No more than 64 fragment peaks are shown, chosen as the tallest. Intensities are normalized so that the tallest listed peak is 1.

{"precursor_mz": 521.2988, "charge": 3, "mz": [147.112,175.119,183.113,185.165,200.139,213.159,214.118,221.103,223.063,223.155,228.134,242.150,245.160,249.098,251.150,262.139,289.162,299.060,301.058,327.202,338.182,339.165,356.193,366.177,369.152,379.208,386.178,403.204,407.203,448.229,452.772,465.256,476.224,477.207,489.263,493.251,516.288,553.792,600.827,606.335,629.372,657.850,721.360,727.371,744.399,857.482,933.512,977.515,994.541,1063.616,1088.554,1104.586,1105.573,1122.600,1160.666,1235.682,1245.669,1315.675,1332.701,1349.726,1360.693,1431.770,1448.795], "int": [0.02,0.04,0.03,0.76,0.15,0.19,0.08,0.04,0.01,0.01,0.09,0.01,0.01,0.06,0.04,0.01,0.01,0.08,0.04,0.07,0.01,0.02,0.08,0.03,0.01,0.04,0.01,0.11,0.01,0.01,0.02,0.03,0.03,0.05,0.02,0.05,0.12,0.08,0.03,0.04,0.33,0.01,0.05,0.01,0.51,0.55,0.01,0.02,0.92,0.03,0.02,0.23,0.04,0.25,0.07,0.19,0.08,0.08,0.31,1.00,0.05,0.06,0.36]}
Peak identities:
175.119	y(1) +R
289.162	y(2) +N
403.204	y(3) +N
516.288	y(4) +L
629.372	y(5) +L
744.399	y(6) +D
857.482	y(7) +L
994.541	y(8) +H
1122.600	y(9) +Q
1235.682	y(10) +L
1349.726	y(11) +N
1448.795	y(12) +V
213.159	b(2) +LV
327.202	b(3) +N
933.512	b(8)
386.178	y(3)-NH3
727.371	y(6)-NH3
977.515	y(8)-NH3
489.263	y(8)-NH3(2+)
1104.586	y(9)-H2O
1105.573	y(9)-NH3
1332.701	y(11)-NH3
1431.770	y(12)-NH3
185.165	a(2)
200.139	internal NL-CO
214.118	internal VN
223.155	internal HL-CO
228.134	internal NL
242.150	internal LQ
251.150	internal HL
356.193	internal NLQ
366.177	internal HLD
379.208	internal LQH
493.251	internal NLQH
Ranking:
1) LVNLQHLDLLNNR (99%)
Calculated monoisotopic mass: 1560.8736 Da | Precursor mass error: +0.6 ppm | Bond coverage: 12 of 12 | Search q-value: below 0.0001 | Source protein: Leucine-rich repeat-containing protein 59 (Lrrc59, Q922Q8) | Position in protein: 84-96 | Organism: Mus musculus | Neutral mass: 1560.875 Da | Residues the ladder does not order: none

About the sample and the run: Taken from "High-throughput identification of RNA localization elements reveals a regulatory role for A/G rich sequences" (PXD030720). The sample under study is from Mus musculus. Recorded for this sample: material: RNA pull-down eluate from differentiated neuronal cell lysate; extract: desthiobiotinylated RNA affinity purification. Digestion protease: trypsin. Measurements were performed with Q Exactive HF as the instrument. These are deconvoluted peaks, so an ion of higher charge, the precursor included, can appear at its 1+ m/z.